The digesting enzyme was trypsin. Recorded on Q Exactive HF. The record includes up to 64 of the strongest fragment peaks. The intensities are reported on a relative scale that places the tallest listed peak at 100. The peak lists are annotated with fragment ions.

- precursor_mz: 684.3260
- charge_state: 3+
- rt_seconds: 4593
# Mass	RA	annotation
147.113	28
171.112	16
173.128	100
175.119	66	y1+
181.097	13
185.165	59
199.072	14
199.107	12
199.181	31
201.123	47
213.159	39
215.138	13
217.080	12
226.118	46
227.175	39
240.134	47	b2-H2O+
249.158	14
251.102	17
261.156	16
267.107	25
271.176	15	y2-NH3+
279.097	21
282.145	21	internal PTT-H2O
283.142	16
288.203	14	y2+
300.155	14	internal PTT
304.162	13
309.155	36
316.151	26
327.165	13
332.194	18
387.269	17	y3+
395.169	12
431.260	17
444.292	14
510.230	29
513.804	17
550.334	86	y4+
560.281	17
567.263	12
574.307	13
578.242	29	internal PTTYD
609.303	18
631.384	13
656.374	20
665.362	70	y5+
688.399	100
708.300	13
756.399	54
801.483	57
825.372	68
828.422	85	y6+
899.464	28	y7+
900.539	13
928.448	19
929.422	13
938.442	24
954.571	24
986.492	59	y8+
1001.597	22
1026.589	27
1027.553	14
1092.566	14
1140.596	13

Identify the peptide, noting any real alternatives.
EKPTTYDTESAYDYVLR
How sure: 99%

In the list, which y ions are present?
y1, y2, y3, y4, y5, y6, y7 and y8.

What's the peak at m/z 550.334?
At m/z 550.334: y4+, corresponding to the last 4 residues (YVLR), charge 1+.